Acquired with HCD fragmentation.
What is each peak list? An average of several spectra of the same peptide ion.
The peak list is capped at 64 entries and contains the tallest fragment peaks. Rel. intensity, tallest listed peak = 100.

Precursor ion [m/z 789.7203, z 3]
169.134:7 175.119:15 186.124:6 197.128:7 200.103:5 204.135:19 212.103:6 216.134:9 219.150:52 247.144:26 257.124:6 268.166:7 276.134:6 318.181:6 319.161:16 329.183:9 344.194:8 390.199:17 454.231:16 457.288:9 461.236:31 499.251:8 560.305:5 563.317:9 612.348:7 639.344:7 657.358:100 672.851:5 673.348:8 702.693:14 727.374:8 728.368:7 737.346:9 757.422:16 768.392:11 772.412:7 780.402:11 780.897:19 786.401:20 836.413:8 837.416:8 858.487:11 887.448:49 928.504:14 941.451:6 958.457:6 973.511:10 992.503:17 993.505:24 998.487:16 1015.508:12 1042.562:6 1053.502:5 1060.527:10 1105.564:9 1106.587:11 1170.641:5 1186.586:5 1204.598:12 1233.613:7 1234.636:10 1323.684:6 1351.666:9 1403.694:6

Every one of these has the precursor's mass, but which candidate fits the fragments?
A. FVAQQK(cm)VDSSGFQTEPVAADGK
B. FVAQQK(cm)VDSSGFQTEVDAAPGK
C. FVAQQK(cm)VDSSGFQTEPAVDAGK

Answer A: FVAQQK(cm)VDSSGFQTEPVAADGK. b and y ions matched to peaks: 12 for A, 9 for B and 10 for C.

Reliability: high, 99%
Marked peaks: y7 at 657.358; a2 at 219.150; y9 at 887.448; y5 at 461.236; b2 at 247.144; y8 at 786.401; y2 at 204.135; y4 at 390.199; y3 at 319.161; y10-NH3 at 998.487; int PVAAD at 454.231; y10 at 1015.508; y8-H2O at 768.392; y7^2 at 329.183; y10-H2O^2 at 499.251; int PV-CO at 169.134; int PVA at 268.166; int PV at 197.128; y7-H2O at 639.344; int FQ at 276.134; y2-H2O at 186.124; b3 at 318.181; int QQ at 257.124; int AQ at 200.103; y6 at 560.305